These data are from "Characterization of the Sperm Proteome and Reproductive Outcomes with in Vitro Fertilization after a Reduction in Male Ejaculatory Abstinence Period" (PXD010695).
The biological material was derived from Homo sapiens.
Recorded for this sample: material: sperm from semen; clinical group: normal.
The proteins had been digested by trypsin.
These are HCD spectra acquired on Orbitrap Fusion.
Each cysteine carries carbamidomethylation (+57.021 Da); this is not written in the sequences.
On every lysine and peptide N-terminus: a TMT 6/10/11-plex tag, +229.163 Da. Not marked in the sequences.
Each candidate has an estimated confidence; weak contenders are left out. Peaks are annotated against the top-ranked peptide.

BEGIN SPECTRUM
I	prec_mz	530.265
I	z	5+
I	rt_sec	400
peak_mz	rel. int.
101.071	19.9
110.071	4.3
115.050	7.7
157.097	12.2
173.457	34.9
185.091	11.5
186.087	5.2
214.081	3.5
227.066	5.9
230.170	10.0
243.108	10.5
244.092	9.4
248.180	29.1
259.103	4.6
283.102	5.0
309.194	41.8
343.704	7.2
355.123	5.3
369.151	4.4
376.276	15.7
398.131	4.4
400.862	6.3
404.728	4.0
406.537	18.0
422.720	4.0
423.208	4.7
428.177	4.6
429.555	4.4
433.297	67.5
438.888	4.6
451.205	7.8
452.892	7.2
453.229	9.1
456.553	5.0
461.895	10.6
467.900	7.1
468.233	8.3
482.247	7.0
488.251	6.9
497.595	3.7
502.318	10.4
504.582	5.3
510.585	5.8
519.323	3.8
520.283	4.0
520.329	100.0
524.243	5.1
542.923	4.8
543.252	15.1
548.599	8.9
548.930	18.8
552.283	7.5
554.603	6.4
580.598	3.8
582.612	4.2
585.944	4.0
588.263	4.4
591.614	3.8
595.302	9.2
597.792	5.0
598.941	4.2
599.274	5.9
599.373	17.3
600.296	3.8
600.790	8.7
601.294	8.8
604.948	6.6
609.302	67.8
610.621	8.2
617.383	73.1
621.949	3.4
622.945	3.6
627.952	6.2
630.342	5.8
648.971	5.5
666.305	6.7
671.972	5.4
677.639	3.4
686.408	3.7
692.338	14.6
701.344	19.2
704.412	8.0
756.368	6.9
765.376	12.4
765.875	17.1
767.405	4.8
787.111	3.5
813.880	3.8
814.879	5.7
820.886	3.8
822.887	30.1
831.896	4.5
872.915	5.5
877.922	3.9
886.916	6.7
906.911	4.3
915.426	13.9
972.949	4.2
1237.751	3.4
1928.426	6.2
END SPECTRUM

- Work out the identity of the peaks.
  376.28: y1 | 433.30: y2 | 520.33: y3 | 617.38: y4 | 309.19: y4^2 | 704.41: y5 | 488.25: b8^2 | 552.28: b9^2 | 609.30: b10^2 | 406.54: b10^3 | 438.89: b11^3 | 701.34: b12^2 | 467.90: b12^3 | 765.38: b13^2 | 510.59: b13^3 | 822.89: b14^2 | 548.93: b14^3 | 886.92: b15^2 | 591.61: b15^3 | 915.43: b16^2 | 610.62: b16^3 | 677.64: b18^3 | 502.32: y3-18 | 599.37: y4-18 | 686.41: y5-18 | 343.70: y5-18^2 | 600.30: b10-18^2 | 600.79: b10-17^2 | 692.34: b12-18^2 | 756.37: b13-18^2 | 813.88: b14-18^2 | 906.91: b16-17^2 | 157.10: int. PS-28 | 185.09: int. PS | 186.09: int. GQ | 243.11: int. QN | 244.09: int. QD | 259.10: int. GNS | 428.18: int. PSQD | 101.07: immonium Q | 110.07: immonium H | 230.17: tag ion | 468.23: b12^3 isotope | 601.29: b10-17^2 isotope | 765.88: b13^2 isotope

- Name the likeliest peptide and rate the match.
  GGQAHHGTQNPSQDQGNSPSGK (firm, 99%)

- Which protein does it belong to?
  Semenogelin-2 (SEMG2, Q02383), residues 132 to 153.